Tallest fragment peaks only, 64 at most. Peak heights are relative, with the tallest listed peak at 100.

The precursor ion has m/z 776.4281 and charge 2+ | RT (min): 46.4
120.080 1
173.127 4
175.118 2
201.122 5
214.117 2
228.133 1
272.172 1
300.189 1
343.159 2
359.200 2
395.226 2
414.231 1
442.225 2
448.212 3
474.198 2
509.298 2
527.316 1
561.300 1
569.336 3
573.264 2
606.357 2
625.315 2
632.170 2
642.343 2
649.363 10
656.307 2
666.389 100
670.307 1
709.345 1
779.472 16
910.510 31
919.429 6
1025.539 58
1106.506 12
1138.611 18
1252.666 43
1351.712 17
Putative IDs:
* TVVNLDMIPPLSPR | 99%
PTMs: none
Calculated mass: 1550.8490 Da
Bond coverage: 11 of 13
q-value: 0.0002
Protein match: Limiting CO2-inducible protein B/C beta carbonyic anhydrase domain-containing protein (PPAR00522_LOCUS7207, A0A7S0YBD0)
Location: 321-334
Observed mass: 1550.842 Da
Residues whose order the peaks leave open: T1-V2, P10-L11
Labelled peaks:
173.127: a2
175.118: y1
201.122: b2
214.117: int. VN
228.133: int. NL
272.172: y2
300.189: b3
343.159: int. NLD
359.200: y3
395.226: int. PPLS
414.231: b4
442.225: int. VNLD
474.198: int. NLDM
527.316: b5
561.300: y10-NH3^2
569.336: y5
625.315: b6-NH3
642.343: b6
649.363: y6-NH3
666.389: y6
779.472: y7
910.510: y8
1025.539: y9
1138.611: y10
1252.666: y11

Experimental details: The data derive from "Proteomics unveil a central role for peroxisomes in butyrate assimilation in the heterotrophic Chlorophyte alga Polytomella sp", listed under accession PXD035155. organism=Polytomella sp. SAG 198.80. Conditions of this sample: strain: SAG 198.80; material: cells; medium: HAP medium with acetate (1 gC/L); time: exponential growth phase. Digestion of the proteins employed trypsin. Spectra were acquired on Q Exactive HF.